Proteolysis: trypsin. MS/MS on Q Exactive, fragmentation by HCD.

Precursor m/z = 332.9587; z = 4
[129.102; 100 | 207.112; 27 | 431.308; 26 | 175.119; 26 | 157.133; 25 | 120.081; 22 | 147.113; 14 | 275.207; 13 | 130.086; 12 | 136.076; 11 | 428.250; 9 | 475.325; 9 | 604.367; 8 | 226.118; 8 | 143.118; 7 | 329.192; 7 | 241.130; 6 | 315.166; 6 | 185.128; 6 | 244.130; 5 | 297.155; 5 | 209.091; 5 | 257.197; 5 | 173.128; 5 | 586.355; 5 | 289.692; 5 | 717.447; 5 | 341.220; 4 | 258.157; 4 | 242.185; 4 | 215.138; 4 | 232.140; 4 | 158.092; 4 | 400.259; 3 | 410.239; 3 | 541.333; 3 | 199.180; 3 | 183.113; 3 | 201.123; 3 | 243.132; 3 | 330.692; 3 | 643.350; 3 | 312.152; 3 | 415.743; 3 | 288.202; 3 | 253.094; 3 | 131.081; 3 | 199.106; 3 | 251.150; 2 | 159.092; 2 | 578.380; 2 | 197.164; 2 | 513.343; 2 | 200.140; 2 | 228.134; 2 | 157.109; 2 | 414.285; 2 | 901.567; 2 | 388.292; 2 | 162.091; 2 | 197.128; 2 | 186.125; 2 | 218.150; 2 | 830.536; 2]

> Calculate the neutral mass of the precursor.
With 1.00728 as the proton mass, (m/z − 1.00728) × 4 = 1327.806 Da.

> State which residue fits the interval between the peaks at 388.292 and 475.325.
gap=87.033; residue=serine (S); residue mass=87.032

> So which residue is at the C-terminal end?
Residue: lysine (K).

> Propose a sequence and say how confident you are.
AIDKALLESIKK
Estimated probability: 0.99

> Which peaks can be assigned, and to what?
129.102 -> y1-H2O; 157.133 -> a2; 147.113 -> y1; 275.207 -> y2; 130.086 -> y1-NH3; 428.250 -> b4; 475.325 -> y4; 604.367 -> y5; 315.166 -> int(DKA); 185.128 -> b2; 257.197 -> y2-H2O; 586.355 -> y5-H2O; 717.447 -> y6; 410.239 -> b4-H2O; 901.567 -> y8; 388.292 -> y3; 830.536 -> y7

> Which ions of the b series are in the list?
b2 and b4.

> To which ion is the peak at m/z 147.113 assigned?
m/z 147.113 is y1: the last residue (K), charge 1+.

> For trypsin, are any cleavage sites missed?
2 missed: after K4 and K11.

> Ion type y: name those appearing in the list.
y1, y2, y3, y4, y5, y6, y7 and y8.